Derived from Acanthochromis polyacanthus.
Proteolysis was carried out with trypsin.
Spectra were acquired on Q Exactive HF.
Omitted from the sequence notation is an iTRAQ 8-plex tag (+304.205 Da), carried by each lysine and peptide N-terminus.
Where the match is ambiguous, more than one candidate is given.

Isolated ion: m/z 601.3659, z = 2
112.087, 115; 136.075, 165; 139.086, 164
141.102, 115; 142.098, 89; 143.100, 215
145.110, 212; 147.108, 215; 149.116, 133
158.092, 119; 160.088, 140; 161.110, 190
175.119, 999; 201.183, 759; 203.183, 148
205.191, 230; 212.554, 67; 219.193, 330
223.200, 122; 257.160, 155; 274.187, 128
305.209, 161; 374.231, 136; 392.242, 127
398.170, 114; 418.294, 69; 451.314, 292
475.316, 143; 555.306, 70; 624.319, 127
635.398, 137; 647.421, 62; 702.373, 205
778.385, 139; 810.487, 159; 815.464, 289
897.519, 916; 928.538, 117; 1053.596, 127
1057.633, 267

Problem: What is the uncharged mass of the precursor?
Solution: Using (m/z − 1.00728) × 2, the mass is 1200.717 Da.

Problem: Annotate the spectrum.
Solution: imm. R-17 112.087, imm. Y 136.075, y_1-17 158.092, y_1 175.119, y_2-17 257.160, y_2 274.187, whole tag 305.209, b_1 392.242, b_2 555.306, y_5 647.421, b_3 702.373, y_6 810.487, b_4 815.464, b_5 928.538

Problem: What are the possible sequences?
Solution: SYFLIVR
Confidence in the match: 98%
Could also be: none

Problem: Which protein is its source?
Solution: Dynamin-1-like protein (A0A3Q1F9X2), residues 646 to 652; number of other genes with the same peptide: 4.

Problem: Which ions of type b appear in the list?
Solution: b1, b2, b3, b4 and b5.